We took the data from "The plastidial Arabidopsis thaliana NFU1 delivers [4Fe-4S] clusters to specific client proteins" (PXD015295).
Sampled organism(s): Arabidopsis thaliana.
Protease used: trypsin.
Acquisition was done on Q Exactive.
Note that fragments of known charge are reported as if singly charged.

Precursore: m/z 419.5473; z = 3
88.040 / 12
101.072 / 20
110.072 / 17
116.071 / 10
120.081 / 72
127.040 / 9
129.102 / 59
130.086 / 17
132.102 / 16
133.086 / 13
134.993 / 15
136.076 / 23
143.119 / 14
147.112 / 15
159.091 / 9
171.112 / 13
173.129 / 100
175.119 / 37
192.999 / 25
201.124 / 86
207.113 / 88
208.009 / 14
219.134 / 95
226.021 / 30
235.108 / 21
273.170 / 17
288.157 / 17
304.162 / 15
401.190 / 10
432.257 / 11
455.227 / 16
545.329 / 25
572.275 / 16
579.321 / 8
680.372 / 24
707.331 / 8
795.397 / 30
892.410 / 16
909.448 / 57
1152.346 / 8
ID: ISFNDTFKER 99%
Molecular formula: C56H85N15O18 | Calculated monoisotopic mass: 1255.6197 Da | Intensity explained: 55% | Bond coverage: 9 of 9
Annotation: a(2)+ (173.13), internal-SF-CO (207.11), b(2)+ (201.12), immonium F (120.08), y(7)+ (909.45), y(1)+ (175.12), y(6)+ (795.40), y(5)+ (680.37), internal-SF (235.11), y(7)-NH3+ (892.41), y(7)++ (455.23), y(9)++ (572.28), y(2)+ (304.16), immonium D (88.04), y(3)+ (432.26), y(4)+ (579.32)